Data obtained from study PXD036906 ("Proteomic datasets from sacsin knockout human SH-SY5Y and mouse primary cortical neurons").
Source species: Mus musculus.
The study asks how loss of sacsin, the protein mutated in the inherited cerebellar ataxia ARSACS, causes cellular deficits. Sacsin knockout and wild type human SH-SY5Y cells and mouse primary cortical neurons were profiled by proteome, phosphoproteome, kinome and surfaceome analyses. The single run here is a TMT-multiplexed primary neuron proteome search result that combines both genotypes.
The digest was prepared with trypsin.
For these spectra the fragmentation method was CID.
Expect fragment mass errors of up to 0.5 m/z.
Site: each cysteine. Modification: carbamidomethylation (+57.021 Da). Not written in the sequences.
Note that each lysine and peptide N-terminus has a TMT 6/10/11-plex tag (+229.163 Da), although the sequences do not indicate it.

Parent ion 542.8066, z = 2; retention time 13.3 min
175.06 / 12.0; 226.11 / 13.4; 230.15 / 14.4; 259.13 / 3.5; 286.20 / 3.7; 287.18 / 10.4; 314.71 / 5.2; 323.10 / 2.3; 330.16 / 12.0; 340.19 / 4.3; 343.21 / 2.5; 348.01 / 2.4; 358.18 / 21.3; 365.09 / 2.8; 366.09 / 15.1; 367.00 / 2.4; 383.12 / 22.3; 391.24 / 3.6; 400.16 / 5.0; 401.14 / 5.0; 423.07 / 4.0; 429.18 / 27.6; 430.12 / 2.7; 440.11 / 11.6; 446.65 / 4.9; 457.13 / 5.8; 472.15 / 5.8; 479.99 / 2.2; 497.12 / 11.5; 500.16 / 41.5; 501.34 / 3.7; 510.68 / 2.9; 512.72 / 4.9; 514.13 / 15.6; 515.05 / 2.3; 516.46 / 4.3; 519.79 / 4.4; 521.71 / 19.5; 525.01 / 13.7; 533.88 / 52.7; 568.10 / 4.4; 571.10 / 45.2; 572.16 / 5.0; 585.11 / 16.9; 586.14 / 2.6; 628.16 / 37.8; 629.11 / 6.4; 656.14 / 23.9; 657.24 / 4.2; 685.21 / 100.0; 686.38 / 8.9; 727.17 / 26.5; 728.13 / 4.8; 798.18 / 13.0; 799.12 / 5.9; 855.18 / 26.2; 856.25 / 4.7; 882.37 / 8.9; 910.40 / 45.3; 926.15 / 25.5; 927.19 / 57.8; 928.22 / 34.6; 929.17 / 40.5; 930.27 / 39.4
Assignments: 175.06 is y1; 259.13 is a1; 287.18 is b1; 330.16 is a2; 340.19 is b2-H2O; 358.18 is b2; 383.12 is y3-NH3; 400.16 is y3; 401.14 is a3; 429.18 is b3; 430.12 is b3 iso1; 440.11 is y4-NH3; 457.13 is y4; 472.15 is a4; 497.12 is y5-NH3; 500.16 is b4; 501.34 is b4 iso1; 514.13 is y5; 515.05 is y5 iso1; 533.88 is parent-H2O++; 568.10 is y6-NH3; 571.10 is b5; 572.16 is b5 iso1; 585.11 is y6; 586.14 is y6 iso1; 628.16 is b6; 629.11 is b6 iso1; 656.14 is y7; 685.21 is b7; 686.38 is b7 iso1; 727.17 is y8; 728.13 is y8 iso1; 798.18 is y9; 799.12 is y9 iso1; 882.37 is a9; 910.40 is b9
Rank 1: GAAAAGGPQR (99%)
PTMs: only the fixed ones; Chemical formula: C42[13C]4H78N15[15N]O14; Theoretical neutral mass: 1083.5988 Da; Precursor error: -0.1 ppm; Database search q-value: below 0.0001; Observed mass: 1083.599 Da; Order not shown by the fragments: P8-Q9